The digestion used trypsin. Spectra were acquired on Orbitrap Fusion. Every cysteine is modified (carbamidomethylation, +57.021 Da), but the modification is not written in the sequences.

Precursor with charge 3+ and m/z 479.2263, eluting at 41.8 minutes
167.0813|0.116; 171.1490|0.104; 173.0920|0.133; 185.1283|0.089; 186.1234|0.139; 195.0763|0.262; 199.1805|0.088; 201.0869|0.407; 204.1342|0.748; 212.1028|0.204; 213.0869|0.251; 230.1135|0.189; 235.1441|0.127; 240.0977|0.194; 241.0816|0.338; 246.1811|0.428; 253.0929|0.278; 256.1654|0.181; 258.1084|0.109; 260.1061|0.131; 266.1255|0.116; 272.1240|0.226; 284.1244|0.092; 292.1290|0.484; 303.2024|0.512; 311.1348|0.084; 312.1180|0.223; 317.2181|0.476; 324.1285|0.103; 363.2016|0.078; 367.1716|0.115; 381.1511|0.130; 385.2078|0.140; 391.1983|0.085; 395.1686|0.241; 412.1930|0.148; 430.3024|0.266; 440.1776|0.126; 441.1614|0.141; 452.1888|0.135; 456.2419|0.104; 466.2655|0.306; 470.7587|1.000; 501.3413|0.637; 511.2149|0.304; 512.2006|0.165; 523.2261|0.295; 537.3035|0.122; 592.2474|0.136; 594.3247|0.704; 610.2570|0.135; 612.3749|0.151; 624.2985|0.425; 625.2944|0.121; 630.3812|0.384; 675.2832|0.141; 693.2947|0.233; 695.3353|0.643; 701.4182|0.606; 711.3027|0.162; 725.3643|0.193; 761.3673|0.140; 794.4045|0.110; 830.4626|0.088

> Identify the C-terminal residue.
It is lysine (K).

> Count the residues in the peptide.
Residues: 14.

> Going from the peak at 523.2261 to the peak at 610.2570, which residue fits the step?
Difference 87.0309, in line with serine (S) (residue mass 87.0320).

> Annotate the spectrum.
y2 +GK (204.1342) | y3 +V (303.2024) | y4 +Y (466.2655) | y5 +A (537.3035) | y6 +G (594.3247) | y7 +M (725.3643) | b3 +AAD (258.1084) | b4 +H (395.1686) | b5 +Q (523.2261) | b6 +S (610.2570) | b7 +T (711.3027) | y2-H2O (186.1234) | b3-H2O (240.0977) | b6-H2O (592.2474) | b7-H2O (693.2947) | a3 (230.1135) | a4 (367.1716) | internal MGA (260.1061) | internal GAY (292.1290) | internal ADH (324.1285) | internal DHQ (381.1511) | internal GAYV (391.1983) | internal ADHQ (452.1888)

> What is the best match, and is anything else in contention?
AADHQSTMGAYVGK
Confidence: firm, 99%
Further peaks fit a co-eluting peptide: QEAEALAVK/2 at m/z 479.76, with y2 (246.1811) | y3 (317.2181) | y4 (430.3024) | y5 (501.3413) | y6 (630.3812) | y7 (701.4182) | y8 (830.4626)